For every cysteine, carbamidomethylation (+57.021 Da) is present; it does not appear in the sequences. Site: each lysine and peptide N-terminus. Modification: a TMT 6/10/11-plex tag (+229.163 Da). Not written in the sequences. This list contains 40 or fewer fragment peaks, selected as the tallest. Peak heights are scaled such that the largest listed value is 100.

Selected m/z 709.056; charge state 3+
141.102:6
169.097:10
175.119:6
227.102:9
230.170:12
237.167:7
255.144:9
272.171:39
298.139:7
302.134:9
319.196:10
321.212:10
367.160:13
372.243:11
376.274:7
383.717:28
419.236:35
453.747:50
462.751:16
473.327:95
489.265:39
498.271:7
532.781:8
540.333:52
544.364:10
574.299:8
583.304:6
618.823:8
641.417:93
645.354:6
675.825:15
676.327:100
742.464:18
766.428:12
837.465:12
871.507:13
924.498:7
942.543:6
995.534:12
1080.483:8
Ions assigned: {"376.274": "y1", "473.327": "y2", "237.167": "y2^2+", "544.364": "y3", "641.417": "y4", "321.212": "y4^2+", "742.464": "y5", "871.507": "y6", "942.543": "y7", "372.243": "b2", "540.333": "b4", "766.428": "b6", "837.465": "b7", "924.498": "b8", "995.534": "b9", "141.102": "int AP-28", "169.097": "int AP", "227.102": "int PE", "298.139": "int APE", "302.134": "int TAE", "230.170": "tag ion"}
Candidate: AAPAPEASASTAETPAPK 99%
Modified residues: only the fixed ones
Elemental formula: C87[13C]8H155N21[15N]2O31
Calculated monoisotopic mass: 2124.1468 Da
Share of listed intensity explained: 50%
Source protein: Small ribosomal subunit protein uS2 (rpsB, A0A6P1ZKW0)
Taxon: Oceanidesulfovibrio marinus

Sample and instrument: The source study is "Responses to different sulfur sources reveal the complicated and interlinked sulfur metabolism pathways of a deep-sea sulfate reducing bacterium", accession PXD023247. Sample species: Oceanidesulfovibrio marinus. Sample details: run type: fraction series; strain: CS1; material: cells. Digest: trypsin. Note that the data were acquired on Q Exactive Plus with HCD fragmentation.